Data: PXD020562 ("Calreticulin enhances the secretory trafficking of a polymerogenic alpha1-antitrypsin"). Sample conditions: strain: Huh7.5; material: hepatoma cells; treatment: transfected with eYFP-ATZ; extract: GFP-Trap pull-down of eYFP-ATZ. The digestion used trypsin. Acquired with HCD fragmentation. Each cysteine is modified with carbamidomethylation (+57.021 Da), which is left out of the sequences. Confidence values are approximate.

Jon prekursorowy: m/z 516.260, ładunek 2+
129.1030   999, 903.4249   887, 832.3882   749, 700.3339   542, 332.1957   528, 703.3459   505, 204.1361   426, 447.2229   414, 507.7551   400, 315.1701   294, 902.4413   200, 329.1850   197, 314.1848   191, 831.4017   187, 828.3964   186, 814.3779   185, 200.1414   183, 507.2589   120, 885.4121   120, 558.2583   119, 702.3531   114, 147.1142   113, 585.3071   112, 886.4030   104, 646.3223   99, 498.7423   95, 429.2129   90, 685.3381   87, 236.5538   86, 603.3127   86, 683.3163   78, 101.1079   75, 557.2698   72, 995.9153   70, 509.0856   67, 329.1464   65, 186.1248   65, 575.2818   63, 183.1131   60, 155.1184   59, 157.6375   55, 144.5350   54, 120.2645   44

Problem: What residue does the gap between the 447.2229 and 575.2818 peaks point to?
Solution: A gap of 128.0589 fits glutamine (Q), residue mass 128.0586.

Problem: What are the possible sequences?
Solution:
#1 KAEGAQN[Deamidated]QGK	almost certain, 99%

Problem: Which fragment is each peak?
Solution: 129.1030 [y1-H2O]; 903.4249 [y9]; 832.3882 [y8]; 700.3339 [b7]; 332.1957 [y3]; 703.3459 [y7]; 204.1361 [y2]; 447.2229 [y4]; 507.7551 [prec-NH3++]; 315.1701 [y3-NH3]; 329.1850 [b3]; 314.1848 [y3-H2O]; 828.3964 [b8]; 814.3779 [y8-H2O]; 200.1414 [b2]; 507.2589 [prec-H2O++]; 885.4121 [b9]; 558.2583 [y5-NH3]; 147.1142 [y1]; 585.3071 [b6]; 886.4030 [y9-NH3]; 646.3223 [y6]; 429.2129 [y4-H2O]; 101.1079 [a1]; 329.1464 [int. AEGA]; 186.1248 [y2-H2O]; 575.2818 [y5]; 183.1131 [b2-NH3]

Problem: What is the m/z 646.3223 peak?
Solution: m/z 646.3223 is labelled y6, which refers to the last 6 residues (AQNQGK), charge 1+.